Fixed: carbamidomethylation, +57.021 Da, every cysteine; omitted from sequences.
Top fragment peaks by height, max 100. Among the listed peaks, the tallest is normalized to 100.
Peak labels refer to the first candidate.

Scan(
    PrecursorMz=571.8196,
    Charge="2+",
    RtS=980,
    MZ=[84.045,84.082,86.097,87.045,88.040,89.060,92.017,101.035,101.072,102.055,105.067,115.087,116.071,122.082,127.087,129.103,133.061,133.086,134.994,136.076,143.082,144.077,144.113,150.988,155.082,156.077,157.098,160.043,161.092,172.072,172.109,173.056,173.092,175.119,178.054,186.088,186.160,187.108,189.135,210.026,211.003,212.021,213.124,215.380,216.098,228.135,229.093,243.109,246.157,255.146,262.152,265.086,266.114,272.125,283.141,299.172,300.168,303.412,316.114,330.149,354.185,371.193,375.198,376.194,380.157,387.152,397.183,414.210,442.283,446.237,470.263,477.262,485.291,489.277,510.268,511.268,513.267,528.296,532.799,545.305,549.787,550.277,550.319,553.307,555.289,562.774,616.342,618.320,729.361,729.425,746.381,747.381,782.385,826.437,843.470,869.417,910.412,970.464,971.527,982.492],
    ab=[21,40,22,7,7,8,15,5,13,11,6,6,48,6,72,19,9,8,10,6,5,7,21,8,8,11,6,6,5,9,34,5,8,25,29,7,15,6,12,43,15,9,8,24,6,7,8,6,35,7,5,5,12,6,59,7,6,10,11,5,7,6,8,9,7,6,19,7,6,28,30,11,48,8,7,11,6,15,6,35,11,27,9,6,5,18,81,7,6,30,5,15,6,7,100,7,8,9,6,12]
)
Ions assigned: {"y8": 843.470, "y6": 616.342, "b2-NH3": 283.141, "imm. K-NH3": 84.082, "y5": 545.305, "y2": 246.157, "b1": 172.109, "y7": 729.425, "y4": 446.237, "y1": 175.119, "imm. L/I": 86.097, "imm. E-H2O": 84.045, "a1": 144.113, "b3-NH3": 397.183, "imm. Q": 101.072, "imm. E": 102.055, "y9-H2O 2+": 477.262, "y3": 375.198, "b4-NH3": 510.268, "y8-NH3": 826.437, "internal NLA": 299.172, "b3": 414.210, "b2": 300.168, "y9": 971.527, "internal AEA": 272.125, "internal AVAE": 371.193}
Putative IDs:
1. [Carbamyl]-KQNLAVAEAR 0.60
2. K[Carbamyl]QNLAVAEAR 0.30
The peaks do not settle the modification site.
Organism: Candidatus Nitrospira | Observed mass: 1141.625 Da

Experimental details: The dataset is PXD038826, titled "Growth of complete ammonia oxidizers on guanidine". Sample origin: Candidatus Nitrospira inopinata. Cells lysed in urea/thiourea, reduced with DTT, alkylated with iodoacetamide, trypsin digested, desalted on C18 ZipTips; nanoLC-MS on Q Exactive HF, Orbitrap MS 350-1550 m/z at 120,000 resolution. Proteins were proteolysed with trypsin. Spectra from Q Exactive HF, fragmentation method HCD.